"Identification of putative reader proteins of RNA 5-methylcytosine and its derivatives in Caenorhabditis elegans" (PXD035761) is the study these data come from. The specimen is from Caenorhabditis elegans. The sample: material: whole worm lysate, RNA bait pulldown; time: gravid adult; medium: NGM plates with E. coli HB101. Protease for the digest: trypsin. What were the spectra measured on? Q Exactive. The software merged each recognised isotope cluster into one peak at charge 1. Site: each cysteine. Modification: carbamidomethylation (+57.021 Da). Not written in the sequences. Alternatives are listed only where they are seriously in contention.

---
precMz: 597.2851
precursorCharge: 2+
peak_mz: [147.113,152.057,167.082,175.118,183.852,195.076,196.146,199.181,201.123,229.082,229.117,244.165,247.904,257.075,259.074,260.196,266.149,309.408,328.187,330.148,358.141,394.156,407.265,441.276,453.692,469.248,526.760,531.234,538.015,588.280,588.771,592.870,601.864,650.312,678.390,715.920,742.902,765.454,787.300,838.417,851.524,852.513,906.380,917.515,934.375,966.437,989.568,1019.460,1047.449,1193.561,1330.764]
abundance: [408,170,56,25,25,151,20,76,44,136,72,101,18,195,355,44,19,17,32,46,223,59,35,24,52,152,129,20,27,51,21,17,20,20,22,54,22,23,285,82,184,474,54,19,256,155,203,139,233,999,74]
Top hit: (+26)-DDVCRDFLK [80%]
Neutral mass: 1192.556 Da
Assignments:
y1	147.113
a2	229.082
b2	257.075
y2	260.196
b6(2+)	394.156
y3	407.265
y7(2+)	469.248
y8(2+)	526.760
int(DVCR)	531.234
prec-18(2+)	588.280
prec-17(2+)	588.771
y5	678.390
b6	787.300
y6	838.417
a7	906.380
b7	934.375
a8	1019.460
b8	1047.449
prec	1193.561